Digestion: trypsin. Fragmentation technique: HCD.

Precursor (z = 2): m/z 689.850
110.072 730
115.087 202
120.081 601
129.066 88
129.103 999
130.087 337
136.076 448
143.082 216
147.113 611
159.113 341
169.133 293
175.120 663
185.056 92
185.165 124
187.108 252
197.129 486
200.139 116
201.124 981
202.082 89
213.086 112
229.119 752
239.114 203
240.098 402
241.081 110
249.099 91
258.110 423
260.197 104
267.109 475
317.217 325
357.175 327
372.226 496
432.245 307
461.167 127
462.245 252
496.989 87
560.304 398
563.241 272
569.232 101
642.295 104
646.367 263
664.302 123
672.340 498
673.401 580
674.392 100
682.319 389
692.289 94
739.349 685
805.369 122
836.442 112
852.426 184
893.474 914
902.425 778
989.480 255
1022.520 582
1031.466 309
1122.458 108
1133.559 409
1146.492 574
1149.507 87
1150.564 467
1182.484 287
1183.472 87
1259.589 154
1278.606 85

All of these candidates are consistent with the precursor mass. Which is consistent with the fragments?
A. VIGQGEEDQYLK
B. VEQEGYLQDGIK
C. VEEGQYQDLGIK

B - VEQEGYLQDGIK. In terms of matched b and y ions, the counts are 2 for A, 12 for B and 7 for C.

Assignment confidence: 0.99
What each peak is:
  129.10 y1-H2O
  130.09 y1-NH3
  136.08 Y immonium
  147.11 y1
  201.12 a2
  229.12 b2
  260.20 y2
  317.22 y3
  357.18 b3
  432.25 y4
  560.30 y5
  673.40 y6
  836.44 y7
  893.47 y8
  1022.52 y9
  1133.56 y10-NH3
  1150.56 y10